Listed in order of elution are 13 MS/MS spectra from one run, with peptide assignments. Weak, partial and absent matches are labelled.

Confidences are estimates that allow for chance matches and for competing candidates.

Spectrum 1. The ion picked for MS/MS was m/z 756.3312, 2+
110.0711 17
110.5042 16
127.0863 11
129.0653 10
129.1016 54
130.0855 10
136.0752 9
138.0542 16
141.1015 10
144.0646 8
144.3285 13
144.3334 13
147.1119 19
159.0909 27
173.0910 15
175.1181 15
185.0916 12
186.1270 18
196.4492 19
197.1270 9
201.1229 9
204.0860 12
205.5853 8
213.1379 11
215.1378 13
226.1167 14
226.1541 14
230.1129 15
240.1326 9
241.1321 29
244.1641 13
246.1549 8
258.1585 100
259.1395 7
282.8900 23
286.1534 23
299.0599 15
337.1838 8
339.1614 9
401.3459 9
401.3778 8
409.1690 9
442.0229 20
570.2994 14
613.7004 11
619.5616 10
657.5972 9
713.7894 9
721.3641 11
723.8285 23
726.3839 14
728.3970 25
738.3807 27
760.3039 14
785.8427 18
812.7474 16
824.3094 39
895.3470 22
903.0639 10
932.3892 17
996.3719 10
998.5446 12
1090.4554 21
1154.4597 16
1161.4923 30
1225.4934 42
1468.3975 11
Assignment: not identified
Precursor neutral mass: 1510.648 Da

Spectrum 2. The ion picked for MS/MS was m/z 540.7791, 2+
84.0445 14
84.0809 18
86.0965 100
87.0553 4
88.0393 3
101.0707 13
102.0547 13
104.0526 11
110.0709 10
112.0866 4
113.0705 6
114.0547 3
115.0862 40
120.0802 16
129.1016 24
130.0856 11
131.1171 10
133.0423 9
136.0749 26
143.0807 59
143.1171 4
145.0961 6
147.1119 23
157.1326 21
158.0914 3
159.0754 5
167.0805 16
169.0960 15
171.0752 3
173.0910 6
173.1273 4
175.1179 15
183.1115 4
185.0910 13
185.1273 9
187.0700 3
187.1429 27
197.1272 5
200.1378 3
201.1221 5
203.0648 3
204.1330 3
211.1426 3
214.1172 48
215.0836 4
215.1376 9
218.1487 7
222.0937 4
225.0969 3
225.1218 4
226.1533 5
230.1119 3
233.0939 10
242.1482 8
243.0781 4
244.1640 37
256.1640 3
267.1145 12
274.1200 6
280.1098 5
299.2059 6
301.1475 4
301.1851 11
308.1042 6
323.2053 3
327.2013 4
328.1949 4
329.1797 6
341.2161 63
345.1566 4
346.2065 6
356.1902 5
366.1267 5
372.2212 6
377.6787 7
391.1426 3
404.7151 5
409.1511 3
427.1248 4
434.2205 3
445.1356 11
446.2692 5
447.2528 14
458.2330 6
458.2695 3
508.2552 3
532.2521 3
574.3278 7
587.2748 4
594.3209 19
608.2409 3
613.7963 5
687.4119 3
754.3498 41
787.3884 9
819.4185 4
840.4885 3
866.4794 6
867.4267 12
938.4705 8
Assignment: AAALC(+57.02)FTQAK
Chance of being right: 99%
Could also be: n/a
Share of listed intensity explained: 49% | Precursor neutral mass: 1079.544 Da
Fragment assignments: 84.0445 [Imm-Q-NH3], 84.0809 [Imm-K-NH3], 86.0965 [Imm-L/I], 101.0707 [Imm-Q], 115.0862 [a2], 120.0802 [Imm-F], 129.1016 [y1-H2O], 130.0856 [y1-NH3], 133.0423 [Imm-C(cam)], 143.0807 [b2], 147.1119 [y1], 200.1378 [y2-H2O], 201.1221 [y2-NH3], 214.1172 [b3], 218.1487 [y2], 256.1640 [int. AAL], 299.2059 [a4], 301.1475 [int. TQA], 327.2013 [b4], 328.1949 [y3-H2O], 329.1797 [y3-NH3], 345.1566 [int. ALC(+57.02)], 346.2065 [y3], 377.6787 [y6²⁺], 391.1426 [int. C(+57.02)FT-H2O], 409.1511 [int. C(+57.02)FT], 434.2205 [y7²⁺], 447.2528 [y4], 594.3209 [y5], 754.3498 [y6], 867.4267 [y7], 938.4705 [y8]

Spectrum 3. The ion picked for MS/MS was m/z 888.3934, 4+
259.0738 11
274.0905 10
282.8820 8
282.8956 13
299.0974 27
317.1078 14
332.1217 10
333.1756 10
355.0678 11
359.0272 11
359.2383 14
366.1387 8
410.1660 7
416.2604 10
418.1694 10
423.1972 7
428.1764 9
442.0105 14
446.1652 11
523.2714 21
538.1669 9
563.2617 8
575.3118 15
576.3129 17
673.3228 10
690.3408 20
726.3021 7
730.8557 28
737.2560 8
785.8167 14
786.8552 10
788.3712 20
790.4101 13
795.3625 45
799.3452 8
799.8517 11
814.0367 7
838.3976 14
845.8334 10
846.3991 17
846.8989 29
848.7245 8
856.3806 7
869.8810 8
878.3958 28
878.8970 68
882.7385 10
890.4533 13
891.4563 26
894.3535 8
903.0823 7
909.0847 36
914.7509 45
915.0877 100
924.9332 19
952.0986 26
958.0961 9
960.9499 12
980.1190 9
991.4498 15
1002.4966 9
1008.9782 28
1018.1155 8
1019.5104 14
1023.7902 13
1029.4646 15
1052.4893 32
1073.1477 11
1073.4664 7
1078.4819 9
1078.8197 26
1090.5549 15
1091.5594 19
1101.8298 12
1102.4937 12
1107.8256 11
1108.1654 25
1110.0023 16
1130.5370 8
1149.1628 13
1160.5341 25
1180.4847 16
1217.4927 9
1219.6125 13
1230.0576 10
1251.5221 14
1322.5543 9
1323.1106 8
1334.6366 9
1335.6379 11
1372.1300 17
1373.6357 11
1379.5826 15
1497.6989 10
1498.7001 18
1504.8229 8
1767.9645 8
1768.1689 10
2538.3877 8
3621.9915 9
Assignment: no reliable match
Precursor neutral mass: 3549.544 Da

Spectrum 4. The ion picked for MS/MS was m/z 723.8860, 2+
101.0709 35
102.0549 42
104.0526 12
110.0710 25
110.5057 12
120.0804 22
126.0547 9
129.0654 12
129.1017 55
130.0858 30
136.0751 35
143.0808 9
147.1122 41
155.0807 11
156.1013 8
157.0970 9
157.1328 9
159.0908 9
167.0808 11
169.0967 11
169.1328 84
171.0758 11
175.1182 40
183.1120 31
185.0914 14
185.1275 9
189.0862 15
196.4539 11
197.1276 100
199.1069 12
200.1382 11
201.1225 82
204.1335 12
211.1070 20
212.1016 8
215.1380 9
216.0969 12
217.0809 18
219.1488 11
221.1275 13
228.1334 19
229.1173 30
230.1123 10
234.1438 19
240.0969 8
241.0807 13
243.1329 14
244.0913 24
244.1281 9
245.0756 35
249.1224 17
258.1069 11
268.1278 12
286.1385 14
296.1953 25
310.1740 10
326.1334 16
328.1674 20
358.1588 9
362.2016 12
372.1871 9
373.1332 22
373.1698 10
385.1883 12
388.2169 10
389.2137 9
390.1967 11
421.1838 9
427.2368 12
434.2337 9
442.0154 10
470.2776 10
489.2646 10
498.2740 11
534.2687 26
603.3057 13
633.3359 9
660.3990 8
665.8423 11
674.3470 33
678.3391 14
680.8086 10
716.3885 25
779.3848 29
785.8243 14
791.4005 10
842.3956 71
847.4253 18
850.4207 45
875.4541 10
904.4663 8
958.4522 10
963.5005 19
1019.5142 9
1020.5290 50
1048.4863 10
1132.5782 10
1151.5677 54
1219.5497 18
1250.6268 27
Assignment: VPVMGLATSTQQSK
Chance of being right: 99%
Could also be: n/a
Share of listed intensity explained: 38% | Precursor neutral mass: 1445.757 Da
Fragment assignments: 101.0709 [Imm-Q], 104.0526 [Imm-M], 129.1017 [y1-H2O], 130.0858 [y1-NH3], 147.1122 [y1], 169.1328 [a2], 197.1276 [b2], 234.1438 [y2], 296.1953 [b3], 328.1674 [int. PVM], 362.2016 [y3], 385.1883 [int. PVMG], 390.1967 [y7²⁺], 427.2368 [b4], 498.2740 [int. PVMGL], 674.3470 [y13²⁺], 678.3391 [y6], 779.3848 [y7], 850.4207 [y8], 963.5005 [y9], 1020.5290 [y10], 1151.5677 [y11], 1250.6268 [y12]

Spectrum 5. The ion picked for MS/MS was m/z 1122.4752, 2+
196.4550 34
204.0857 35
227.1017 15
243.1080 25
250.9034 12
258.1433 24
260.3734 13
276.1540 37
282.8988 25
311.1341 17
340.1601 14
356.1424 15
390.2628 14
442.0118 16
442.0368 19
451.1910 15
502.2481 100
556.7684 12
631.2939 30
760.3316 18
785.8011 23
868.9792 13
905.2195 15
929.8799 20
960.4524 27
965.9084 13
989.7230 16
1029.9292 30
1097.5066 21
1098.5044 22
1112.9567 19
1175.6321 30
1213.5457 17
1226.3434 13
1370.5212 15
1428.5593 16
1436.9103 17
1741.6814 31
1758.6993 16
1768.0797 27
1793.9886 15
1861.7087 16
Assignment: GQGAATDEDWDHSLEEPEEK via the M+1 peak
Chance of being right: 90%
Could also be: n/a
Share of listed intensity explained: 44% | Precursor neutral mass: 2242.936 Da (M+1 peak)
Fragment assignments: 243.1080 [b3], 258.1433 [y2-H2O], 276.1540 [y2], 356.1424 [int. EEP], 502.2481 [y4], 631.2939 [y5], 760.3316 [y6], 929.8799 [y15²⁺], 960.4524 [y8], 1097.5066 [y9], 1098.5044 [y9 13C], 1112.9567 [parent-H2O²⁺], 1370.5212 [b13], 1741.6814 [b16]

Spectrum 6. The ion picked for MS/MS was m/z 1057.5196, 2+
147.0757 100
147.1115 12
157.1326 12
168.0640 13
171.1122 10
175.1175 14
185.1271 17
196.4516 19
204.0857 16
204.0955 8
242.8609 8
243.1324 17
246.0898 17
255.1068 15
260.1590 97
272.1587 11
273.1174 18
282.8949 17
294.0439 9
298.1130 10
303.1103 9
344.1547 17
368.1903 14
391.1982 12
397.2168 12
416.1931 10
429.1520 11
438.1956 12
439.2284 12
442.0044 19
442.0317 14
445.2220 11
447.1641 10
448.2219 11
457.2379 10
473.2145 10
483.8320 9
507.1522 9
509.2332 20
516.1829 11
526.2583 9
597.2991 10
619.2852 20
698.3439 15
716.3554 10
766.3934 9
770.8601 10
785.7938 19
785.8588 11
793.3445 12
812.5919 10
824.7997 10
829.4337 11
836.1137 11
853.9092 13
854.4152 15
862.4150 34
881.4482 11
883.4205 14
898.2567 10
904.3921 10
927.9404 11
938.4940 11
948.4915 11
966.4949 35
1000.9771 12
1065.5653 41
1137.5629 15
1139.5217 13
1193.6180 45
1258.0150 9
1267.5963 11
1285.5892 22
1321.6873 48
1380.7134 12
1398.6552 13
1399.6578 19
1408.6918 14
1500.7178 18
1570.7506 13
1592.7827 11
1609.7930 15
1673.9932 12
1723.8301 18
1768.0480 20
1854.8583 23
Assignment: unknown
Precursor neutral mass: 2113.025 Da

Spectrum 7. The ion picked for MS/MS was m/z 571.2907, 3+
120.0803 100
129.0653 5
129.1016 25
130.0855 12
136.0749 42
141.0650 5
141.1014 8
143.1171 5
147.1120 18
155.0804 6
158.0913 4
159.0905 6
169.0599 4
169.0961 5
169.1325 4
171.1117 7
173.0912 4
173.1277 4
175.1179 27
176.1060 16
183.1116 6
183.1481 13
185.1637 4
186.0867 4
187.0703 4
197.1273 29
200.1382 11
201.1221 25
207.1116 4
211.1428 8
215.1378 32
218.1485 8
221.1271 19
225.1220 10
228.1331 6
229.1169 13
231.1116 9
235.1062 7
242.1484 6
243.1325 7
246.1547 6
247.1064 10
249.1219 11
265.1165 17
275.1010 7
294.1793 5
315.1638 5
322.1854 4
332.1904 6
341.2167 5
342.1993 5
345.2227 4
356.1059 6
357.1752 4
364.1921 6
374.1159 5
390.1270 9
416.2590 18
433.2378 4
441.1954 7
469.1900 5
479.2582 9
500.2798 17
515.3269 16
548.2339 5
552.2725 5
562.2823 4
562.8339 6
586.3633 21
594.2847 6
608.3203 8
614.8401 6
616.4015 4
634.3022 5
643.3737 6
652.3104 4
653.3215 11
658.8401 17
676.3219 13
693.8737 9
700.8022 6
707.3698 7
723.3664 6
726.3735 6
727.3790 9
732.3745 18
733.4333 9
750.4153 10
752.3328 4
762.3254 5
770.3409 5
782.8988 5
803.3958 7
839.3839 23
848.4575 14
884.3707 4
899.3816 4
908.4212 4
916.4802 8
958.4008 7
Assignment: FTFTSEPTIEDIRR
Chance of being right: 90%
Could also be: n/a
Share of listed intensity explained: 24% | Precursor neutral mass: 1710.850 Da
Fragment assignments: 120.0803 [Imm-F], 158.0913 [y1-NH3], 175.1179 [y1], 221.1271 [a2], 231.1116 [b2-H2O], 249.1219 [b2], 500.2798 [y8²⁺], 608.3203 [y10²⁺], 658.8401 [y11²⁺], 723.3664 [y12-H2O²⁺], 732.3745 [y12²⁺], 782.8988 [y13²⁺]
Likely interfering peptide: EEDIQFLYNENTAK (3+, m/z 571.94): 147.1120 [y1], 218.1485 [y2], 374.1159 [b3], 433.2378 [y4], 562.2823 [y5], 676.3219 [y6], 762.3254 [b6], 839.3839 [y7]

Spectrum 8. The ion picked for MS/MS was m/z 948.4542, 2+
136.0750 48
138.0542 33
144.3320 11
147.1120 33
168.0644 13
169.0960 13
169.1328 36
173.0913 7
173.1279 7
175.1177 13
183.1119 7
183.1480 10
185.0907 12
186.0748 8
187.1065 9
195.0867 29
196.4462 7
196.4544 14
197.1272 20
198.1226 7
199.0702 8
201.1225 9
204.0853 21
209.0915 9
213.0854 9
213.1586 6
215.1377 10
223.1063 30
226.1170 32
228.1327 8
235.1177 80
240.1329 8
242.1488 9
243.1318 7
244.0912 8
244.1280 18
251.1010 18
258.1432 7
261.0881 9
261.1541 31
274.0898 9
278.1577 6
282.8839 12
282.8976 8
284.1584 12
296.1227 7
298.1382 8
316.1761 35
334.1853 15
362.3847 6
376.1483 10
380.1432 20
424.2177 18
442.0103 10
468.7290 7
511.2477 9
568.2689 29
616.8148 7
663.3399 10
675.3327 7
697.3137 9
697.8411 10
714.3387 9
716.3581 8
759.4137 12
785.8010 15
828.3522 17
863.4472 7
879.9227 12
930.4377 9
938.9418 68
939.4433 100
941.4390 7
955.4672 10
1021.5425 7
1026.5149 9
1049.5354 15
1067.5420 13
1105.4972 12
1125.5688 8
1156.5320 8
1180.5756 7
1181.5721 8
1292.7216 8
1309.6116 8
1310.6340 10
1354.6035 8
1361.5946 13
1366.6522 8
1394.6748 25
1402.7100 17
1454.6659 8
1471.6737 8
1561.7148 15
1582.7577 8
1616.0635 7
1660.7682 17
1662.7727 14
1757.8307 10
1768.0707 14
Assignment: unknown
Precursor neutral mass: 1894.894 Da

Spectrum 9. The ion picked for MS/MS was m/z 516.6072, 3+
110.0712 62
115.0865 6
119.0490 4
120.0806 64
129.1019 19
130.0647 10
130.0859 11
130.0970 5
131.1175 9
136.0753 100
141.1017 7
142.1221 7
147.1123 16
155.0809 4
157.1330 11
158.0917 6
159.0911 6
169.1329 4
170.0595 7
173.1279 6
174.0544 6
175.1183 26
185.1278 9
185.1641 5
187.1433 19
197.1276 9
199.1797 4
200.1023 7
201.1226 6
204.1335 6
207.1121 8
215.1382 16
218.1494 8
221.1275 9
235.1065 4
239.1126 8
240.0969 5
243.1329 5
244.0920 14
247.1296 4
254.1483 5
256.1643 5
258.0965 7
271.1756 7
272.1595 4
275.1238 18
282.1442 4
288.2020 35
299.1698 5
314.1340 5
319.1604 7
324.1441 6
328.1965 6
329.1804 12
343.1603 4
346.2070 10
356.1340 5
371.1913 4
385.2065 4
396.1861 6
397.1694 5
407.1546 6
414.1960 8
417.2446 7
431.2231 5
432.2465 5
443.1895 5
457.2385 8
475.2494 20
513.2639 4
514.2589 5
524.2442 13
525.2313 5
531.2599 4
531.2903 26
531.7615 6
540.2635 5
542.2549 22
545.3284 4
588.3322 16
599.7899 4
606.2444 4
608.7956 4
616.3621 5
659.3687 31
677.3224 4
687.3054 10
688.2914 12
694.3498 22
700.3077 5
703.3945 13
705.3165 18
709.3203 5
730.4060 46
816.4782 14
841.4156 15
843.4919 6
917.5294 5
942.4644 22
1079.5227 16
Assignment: unassigned
Precursor neutral mass: 1546.800 Da

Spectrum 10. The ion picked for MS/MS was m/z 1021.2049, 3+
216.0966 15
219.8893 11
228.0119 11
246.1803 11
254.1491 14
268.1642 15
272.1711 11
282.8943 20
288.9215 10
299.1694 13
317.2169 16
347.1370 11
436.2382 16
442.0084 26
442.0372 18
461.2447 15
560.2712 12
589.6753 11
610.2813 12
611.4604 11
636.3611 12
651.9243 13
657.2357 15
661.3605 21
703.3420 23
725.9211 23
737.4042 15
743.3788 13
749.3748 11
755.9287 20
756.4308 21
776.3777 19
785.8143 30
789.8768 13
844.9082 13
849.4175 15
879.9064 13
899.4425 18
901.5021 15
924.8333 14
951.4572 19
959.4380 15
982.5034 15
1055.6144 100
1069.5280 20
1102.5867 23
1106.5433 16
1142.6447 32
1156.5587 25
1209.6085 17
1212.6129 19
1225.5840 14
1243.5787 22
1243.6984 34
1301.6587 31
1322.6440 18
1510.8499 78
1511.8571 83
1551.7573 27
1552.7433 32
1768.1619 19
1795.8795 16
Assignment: FPSNSPVTHVAANTQPGLTSPAIITVTANR
Chance of being right: 60%
Could also be: n/a
Precursor neutral mass: 3060.593 Da
Fragment assignments: 268.1642 [int. PGL], 461.2447 [y4], 661.3605 [y6], 703.3420 [b14-H2O²⁺], 755.9287 [y15²⁺], 756.4308 [y7-H2O], 776.3777 [b15²⁺], 844.9082 [b17-NH3²⁺], 1055.6144 [y10], 1142.6447 [y11], 1243.6984 [y12], 1322.6440 [b13], 1510.8499 [y15], 1511.8571 [y15 13C], 1551.7573 [b15]

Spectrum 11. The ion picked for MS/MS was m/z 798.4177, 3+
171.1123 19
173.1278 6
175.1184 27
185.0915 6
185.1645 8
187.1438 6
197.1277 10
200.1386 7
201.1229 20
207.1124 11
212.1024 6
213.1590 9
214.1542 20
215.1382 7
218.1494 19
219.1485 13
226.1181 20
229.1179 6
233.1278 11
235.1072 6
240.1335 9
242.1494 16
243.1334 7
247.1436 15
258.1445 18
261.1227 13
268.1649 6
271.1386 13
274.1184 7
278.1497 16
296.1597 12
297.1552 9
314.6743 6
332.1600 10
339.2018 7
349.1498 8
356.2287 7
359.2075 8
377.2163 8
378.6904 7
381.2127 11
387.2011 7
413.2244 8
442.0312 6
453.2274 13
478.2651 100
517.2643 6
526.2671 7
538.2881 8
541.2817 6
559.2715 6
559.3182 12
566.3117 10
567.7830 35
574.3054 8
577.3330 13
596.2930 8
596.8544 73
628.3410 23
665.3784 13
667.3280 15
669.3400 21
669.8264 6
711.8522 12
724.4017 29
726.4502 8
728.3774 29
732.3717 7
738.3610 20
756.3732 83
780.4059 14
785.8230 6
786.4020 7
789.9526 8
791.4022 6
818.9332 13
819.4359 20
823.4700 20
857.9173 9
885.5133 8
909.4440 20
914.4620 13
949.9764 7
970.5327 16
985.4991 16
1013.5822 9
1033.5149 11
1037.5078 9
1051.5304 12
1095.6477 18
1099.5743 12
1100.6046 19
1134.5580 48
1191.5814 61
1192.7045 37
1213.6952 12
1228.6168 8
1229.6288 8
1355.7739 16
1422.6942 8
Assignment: not identified
Precursor neutral mass: 2392.231 Da
Several fragments fit a peptide of similar m/z: QIYPPINVLPSLSR (2+, m/z 798.96): 175.1184 [y1], 242.1494 [b2], 559.3182 [y5], 885.5133 [y8], 1095.6477 [y10], 1192.7045 [y11], 1355.7739 [y12]

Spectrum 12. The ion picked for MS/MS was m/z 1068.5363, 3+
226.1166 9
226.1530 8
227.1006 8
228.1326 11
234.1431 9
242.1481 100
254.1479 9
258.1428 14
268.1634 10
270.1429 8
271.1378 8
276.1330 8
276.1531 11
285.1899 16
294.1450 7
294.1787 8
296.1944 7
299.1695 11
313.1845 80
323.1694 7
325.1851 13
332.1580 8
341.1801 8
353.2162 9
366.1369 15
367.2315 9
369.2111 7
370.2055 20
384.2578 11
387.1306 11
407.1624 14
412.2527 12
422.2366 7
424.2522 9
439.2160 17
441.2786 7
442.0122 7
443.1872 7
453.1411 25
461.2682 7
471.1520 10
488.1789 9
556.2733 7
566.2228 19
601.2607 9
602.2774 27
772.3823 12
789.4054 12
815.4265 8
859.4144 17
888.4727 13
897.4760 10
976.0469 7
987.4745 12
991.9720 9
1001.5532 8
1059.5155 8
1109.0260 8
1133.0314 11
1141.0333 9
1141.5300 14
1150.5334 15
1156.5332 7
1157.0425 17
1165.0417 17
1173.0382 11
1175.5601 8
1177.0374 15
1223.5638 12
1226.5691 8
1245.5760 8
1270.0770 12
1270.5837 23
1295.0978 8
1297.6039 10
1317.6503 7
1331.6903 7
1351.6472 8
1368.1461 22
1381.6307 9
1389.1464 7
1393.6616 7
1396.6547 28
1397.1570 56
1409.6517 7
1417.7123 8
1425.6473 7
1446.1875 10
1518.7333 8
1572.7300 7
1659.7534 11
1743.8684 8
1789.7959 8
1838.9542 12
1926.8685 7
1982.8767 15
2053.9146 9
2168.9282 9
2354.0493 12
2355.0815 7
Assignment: AVAAVGPVSVAIDAGHESFQFYQSGIYYEK
Chance of being right: 90%
Could also be: n/a
Share of listed intensity explained: 50% | Precursor neutral mass: 3202.587 Da
Fragment assignments: 228.1326 [int. AVG], 242.1481 [b3], 254.1479 [int. VGP], 258.1428 [y2-H2O], 276.1531 [y2], 285.1899 [a4], 299.1695 [int. AAVG], 313.1845 [b4], 325.1851 [int. AVGP], 341.1801 [int. GPVS], 353.2162 [int. VGPV], 384.2578 [a5], 412.2527 [b5], 439.2160 [y3], 602.2774 [y4], 772.3823 [y6], 859.4144 [y7], 987.4745 [y8], 1150.5334 [y9], 1177.0374 [y20²⁺], 1226.5691 [y21²⁺], 1270.0770 [y22²⁺], 1270.5837 [y22²⁺ 13C], 1297.6039 [y10], 1368.1461 [y24²⁺], 1396.6547 [y25²⁺], 1397.1570 [y25²⁺ 13C], 1425.6473 [y11], 1446.1875 [y26²⁺], 1572.7300 [y12], 1659.7534 [y13], 1982.8767 [y16], 2053.9146 [y17], 2168.9282 [y18]

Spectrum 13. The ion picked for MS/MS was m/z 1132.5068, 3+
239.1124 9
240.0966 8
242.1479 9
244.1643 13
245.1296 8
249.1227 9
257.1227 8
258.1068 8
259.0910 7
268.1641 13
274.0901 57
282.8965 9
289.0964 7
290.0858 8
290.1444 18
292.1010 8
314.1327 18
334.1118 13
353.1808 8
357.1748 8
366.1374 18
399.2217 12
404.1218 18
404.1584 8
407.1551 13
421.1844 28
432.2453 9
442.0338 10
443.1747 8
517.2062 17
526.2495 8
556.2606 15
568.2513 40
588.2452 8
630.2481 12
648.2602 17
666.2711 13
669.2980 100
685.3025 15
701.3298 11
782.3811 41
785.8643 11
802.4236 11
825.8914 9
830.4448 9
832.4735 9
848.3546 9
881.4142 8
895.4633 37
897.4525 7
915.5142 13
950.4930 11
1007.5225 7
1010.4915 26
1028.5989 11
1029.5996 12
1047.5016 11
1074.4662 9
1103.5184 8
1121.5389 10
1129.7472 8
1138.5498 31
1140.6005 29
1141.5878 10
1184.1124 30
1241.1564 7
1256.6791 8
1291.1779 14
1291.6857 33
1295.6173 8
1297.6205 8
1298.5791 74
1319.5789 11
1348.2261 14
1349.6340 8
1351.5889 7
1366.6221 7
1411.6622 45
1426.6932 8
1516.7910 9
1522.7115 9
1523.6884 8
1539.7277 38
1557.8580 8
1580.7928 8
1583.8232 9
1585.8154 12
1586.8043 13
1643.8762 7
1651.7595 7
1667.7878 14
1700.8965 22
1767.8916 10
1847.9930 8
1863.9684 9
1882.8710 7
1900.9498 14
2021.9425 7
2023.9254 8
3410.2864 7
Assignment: GYGESTAPTDIEEYSQQQLC(+57.02)QDLITFMDR
Chance of being right: 99%
Could also be: n/a
Share of listed intensity explained: 44% | Precursor neutral mass: 3394.499 Da
Fragment assignments: 290.1444 [y2], 314.1327 [int. PTD], 357.1748 [int. QDL], 404.1218 [int. C(+57.02)QD], 404.1584 [y3-NH3], 407.1551 [b4], 421.1844 [y3], 517.2062 [int. LC(+57.02)QD], 556.2606 [int. PTDIE], 568.2513 [y4], 648.2602 [b7-H2O], 666.2711 [b7], 669.2980 [y5], 685.3025 [int. PTDIEE], 782.3811 [y6], 895.4633 [y7], 1010.4915 [y8], 1074.4662 [b11-H2O], 1138.5498 [y9], 1298.5791 [y10], 1411.6622 [y11], 1539.7277 [y12], 1667.7878 [y13], 1882.8710 [y15]
Likely interfering peptide: ISVEEALAHPYLEQYYDPTDEPVAEEPFTFSMELDDLPK (4+, m/z 1132.78): 244.1643 [y2], 950.4930 [b9], 1047.5016 [y9], 1295.6173 [y11], 1580.7928 [b14], 2021.9425 [b17]

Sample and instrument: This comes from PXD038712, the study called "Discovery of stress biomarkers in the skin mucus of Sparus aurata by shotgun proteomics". Sample species: Sparus aurata. Skin mucus diluted, solubilised with DTT/EDTA buffer, cleaned up with a 2D clean-up kit, SP3 preparation, trypsin/LysC digestion; nanoLC C18 (50 cm) on Q Exactive, positive DDA top-10 HCD. Sample conditions: material: skin mucus; treatment: hypoxia. Digestion enzyme: trypsin. MS instrument: Q Exactive.